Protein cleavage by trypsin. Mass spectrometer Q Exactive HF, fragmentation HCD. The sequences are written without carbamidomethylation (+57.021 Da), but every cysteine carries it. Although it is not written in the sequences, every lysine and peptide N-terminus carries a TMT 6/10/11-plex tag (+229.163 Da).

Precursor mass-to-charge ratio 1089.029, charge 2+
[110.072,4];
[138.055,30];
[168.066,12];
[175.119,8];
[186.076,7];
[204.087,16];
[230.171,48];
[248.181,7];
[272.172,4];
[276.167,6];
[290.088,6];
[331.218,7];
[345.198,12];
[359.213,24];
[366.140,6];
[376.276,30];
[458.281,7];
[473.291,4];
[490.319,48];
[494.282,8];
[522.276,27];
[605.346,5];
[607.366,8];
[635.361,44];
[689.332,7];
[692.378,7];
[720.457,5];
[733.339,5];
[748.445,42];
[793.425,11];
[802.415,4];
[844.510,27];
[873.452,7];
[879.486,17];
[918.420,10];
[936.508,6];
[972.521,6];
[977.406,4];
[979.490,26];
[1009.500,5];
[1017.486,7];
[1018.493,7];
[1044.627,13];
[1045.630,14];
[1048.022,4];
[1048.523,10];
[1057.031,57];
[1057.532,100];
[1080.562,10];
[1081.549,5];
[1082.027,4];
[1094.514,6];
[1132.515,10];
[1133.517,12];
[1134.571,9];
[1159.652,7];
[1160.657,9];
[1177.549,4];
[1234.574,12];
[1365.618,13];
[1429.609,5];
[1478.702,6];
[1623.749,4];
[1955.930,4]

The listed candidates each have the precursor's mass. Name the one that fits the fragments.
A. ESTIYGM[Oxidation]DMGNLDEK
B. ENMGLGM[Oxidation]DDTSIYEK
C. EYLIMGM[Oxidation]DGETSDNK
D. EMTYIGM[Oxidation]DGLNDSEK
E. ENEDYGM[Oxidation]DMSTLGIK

The peptide is EYLIMGM[Oxidation]DGETSDNK (C). Tally of matched b and y ions: 2 for A, 2 for B, 14 for C, 2 for D and 2 for E.

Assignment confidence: firm, 99%
Assigned peaks:
| m/z | ion |
|---|---|
| 230.171 | intact tag |
| 331.218 | a1 |
| 359.213 | b1 |
| 376.276 | y1 |
| 473.291 | y2-NH3 |
| 490.319 | y2 |
| 494.282 | a2 |
| 522.276 | b2 |
| 605.346 | y3 |
| 607.366 | a3 |
| 635.361 | b3 |
| 692.378 | y4 |
| 748.445 | b4 |
| 793.425 | y5 |
| 879.486 | b5 |
| 936.508 | b6 |
| 979.490 | y7 |
| 1057.031 | p-CH4SO++ |
| 1057.532 | p-CH4SO++ M+1 |
| 1094.514 | y8 |
| 1134.571 | b8-CH4SO |
| 1177.549 | y9-CH4SO |
| 1234.574 | y10-CH4SO |
| 1365.618 | y11-CH4SO |
| 1429.609 | y11 |
| 1478.702 | y12-CH4SO |
| 1623.749 | b13-CH4SO |